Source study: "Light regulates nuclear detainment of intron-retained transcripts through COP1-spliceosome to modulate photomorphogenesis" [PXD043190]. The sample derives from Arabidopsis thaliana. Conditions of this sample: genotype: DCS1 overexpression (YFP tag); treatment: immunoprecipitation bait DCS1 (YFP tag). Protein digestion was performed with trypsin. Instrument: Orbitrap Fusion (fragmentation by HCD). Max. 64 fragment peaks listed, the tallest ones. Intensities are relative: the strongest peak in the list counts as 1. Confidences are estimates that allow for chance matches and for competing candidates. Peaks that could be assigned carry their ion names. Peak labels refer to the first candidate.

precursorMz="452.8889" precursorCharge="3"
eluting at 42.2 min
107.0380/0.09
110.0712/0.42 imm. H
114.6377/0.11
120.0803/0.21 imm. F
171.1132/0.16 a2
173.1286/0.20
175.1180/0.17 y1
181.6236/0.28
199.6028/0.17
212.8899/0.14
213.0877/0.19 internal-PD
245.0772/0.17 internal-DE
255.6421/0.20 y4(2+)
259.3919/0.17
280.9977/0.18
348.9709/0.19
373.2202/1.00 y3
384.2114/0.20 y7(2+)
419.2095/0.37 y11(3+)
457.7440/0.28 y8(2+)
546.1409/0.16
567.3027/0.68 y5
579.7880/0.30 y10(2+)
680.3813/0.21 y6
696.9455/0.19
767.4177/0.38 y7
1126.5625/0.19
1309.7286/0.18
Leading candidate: TPDEFSIGHPTR (99%)
Modified residues: none
Formula: C59H89N17O20
Precursor error: -1.6 ppm
Share of listed intensity explained: 69%
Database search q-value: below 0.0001
Measured neutral mass: 1355.645 Da
Stretches of unproven order: D3-E4, P10-T11